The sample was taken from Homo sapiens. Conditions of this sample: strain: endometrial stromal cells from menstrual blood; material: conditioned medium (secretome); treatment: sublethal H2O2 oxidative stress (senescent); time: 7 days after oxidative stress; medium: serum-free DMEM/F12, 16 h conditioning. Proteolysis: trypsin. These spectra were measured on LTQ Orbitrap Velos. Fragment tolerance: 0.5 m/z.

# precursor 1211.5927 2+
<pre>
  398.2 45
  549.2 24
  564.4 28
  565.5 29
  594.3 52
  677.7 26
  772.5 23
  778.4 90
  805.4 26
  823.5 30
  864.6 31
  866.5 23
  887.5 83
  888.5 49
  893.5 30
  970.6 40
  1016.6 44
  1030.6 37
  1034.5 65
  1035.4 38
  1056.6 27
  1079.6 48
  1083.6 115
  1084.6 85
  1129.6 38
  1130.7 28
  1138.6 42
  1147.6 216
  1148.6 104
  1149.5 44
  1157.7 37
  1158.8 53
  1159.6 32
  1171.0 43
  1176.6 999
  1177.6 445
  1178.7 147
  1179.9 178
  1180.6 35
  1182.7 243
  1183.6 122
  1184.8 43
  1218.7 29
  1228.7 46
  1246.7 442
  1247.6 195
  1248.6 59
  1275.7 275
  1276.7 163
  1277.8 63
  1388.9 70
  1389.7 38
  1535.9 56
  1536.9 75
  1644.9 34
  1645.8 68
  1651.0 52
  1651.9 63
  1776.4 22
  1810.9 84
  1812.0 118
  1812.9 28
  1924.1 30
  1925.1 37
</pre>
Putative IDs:
* M(+15.99)HITLC(+57.02)DFIVPWDTLSTTQK - 0.99
Mods: oxidation on M1 and carbamidomethylation on C6
Elemental formula: C108H168N26O33S2
Monoisotopic mass: 2421.1709 Da
Precursor mass error: -0.0 ppm
Organism: Homo sapiens
Observed mass: 2421.171 Da
Order taken from the database: M1-I3, T14-L15, S16-K20
Peaks accounted for: 398.2 -> b3; 564.4 -> y5; 594.3 -> b5-H2O; 772.5 -> b6; 778.4 -> y7; 887.5 -> b7; 888.5 -> b7 isotope; 893.5 -> y8; 1016.6 -> b8-H2O; 1034.5 -> b8; 1035.4 -> b8 isotope; 1079.6 -> y9; 1147.6 -> b9; 1148.6 -> b9 isotope; 1158.8 -> y10-H2O; 1176.6 -> y10; 1177.6 -> y10 isotope; 1218.7 -> a10; 1228.7 -> b10-H2O; 1246.7 -> b10; 1247.6 -> b10 isotope; 1275.7 -> y11; 1276.7 -> y11 isotope; 1388.9 -> y12; 1389.7 -> y12 isotope; 1535.9 -> y13; 1644.9 -> b13; 1651.0 -> y14; 1651.9 -> y14 isotope; 1810.9 -> y15; 1924.1 -> y16; 1925.1 -> y16 isotope